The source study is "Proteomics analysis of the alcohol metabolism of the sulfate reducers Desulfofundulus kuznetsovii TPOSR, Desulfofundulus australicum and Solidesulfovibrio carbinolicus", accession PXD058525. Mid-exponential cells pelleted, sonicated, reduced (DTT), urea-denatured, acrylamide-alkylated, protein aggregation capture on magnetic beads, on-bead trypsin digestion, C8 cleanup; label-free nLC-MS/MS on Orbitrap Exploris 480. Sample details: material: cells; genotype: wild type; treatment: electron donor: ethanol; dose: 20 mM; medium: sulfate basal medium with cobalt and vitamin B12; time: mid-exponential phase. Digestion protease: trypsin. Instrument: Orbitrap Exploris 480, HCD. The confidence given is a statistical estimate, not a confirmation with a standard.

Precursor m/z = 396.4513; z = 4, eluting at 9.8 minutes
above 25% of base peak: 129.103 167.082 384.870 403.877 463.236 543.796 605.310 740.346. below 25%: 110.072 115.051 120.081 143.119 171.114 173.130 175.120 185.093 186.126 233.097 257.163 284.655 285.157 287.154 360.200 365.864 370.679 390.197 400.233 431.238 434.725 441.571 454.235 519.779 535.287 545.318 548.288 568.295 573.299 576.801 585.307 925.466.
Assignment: EMLGGGIGKGDHANAR
Match probability: 99%
Next best: n/a
Molecular formula: C64H107N23O22S | Precursor error: +5.0 ppm | Intensity explained: 72% | Bonds covered: 12 of 15 | From protein: Clp protease ClpC (C3Y92_06035, A0A4P6HI48) | Position in protein: 882-897 | Observed mass: 1581.776 Da
Interpreted peaks: 175.120 is y1, 360.200 is y3, 431.238 is y4, 568.295 is y5, 284.655 is y5^2, 740.346 is y7, 370.679 is y7^2, 434.725 is y8^2, 925.466 is y9, 463.236 is y9^2, 519.779 is y10^2, 548.288 is y11^2, 365.864 is y11^3, 576.801 is y12^2, 384.870 is y12^3, 605.310 is y13^2, 403.877 is y13^3, 441.571 is y14^3, 454.235 is y9-H2O^2, 233.097 is a2, 115.051 is int. GG, 143.119 is int. LG-CO, 171.114 is int. LG, 186.126 is int. GK, 285.157 is int. LGGG, 110.072 is immonium H